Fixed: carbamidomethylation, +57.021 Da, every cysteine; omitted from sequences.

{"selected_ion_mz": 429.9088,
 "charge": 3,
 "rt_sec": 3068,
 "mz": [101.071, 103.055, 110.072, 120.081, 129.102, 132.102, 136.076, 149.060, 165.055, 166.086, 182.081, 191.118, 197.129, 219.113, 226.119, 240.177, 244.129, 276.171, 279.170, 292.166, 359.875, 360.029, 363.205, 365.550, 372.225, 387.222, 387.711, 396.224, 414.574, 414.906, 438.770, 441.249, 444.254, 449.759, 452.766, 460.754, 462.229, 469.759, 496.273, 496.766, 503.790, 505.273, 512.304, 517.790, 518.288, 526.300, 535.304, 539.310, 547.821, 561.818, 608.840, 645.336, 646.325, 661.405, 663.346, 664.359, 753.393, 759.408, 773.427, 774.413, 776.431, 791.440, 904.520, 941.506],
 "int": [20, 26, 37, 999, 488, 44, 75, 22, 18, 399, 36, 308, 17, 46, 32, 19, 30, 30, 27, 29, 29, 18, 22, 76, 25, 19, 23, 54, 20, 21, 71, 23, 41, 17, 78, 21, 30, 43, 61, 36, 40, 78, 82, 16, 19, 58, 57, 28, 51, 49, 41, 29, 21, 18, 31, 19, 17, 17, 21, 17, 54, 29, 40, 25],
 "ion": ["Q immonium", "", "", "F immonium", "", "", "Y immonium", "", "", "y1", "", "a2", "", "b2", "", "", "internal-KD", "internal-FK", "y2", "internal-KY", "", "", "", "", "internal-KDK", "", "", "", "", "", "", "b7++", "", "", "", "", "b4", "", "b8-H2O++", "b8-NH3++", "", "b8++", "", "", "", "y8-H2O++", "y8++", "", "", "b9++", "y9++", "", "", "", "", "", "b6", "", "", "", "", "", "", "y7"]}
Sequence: AFKDKYKQLF [uncertain] / AFKDKYKQIF [uncertain]
Precursor neutral mass: 1286.705 Da

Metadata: Source organism: Homo sapiens. Conditions of this sample: material: prefrontal cortex, sarkosyl-insoluble filament extract; clinical group: FTLD-TDP type C; extract: sarkosyl-insoluble, chymotrypsin digest; fraction: 3. The protease used was chymotrypsin. Spectra from Q Exactive Plus, fragmentation method HCD.